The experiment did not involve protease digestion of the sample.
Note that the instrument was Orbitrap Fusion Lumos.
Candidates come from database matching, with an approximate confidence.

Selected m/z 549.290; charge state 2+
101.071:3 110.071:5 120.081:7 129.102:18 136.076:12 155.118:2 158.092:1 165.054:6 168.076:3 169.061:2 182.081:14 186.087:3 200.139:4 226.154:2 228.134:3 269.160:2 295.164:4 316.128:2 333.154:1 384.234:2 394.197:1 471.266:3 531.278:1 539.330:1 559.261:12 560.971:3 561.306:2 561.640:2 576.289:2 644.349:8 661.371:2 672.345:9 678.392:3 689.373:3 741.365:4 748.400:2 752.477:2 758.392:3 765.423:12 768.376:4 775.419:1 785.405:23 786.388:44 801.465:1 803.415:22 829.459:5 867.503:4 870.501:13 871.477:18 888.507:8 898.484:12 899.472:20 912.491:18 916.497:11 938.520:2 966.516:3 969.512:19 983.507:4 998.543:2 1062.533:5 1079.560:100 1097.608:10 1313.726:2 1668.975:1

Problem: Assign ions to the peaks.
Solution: y(1) 182.081, y(2) 295.164, y(5) 678.392, y(6) 765.423, y(7) 912.491, y(8) 969.512, b(2) 186.087, b(3) 333.154, b(5) 576.289, b(6) 689.373, b(7) 803.415, b(8) 916.497, y(5)-NH3 661.371, y(6)-NH3 748.400, b(2)-H2O 168.076, b(2)-NH3 169.061, b(3)-NH3 316.128, b(5)-NH3 559.261, b(6)-NH3 672.345, b(7)-H2O 785.405, b(7)-NH3 786.388, b(8)-H2O 898.484, b(8)-NH3 899.472, a(1) 101.071, a(2) 158.092, a(7) 775.419, a(8) 888.507, internal IN-CO 200.139, internal IN 228.134, internal RIN 384.234, internal SRIN 471.266, imm. F 120.081, imm. Y 136.076

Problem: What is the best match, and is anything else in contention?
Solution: QGFSRINIY - 99%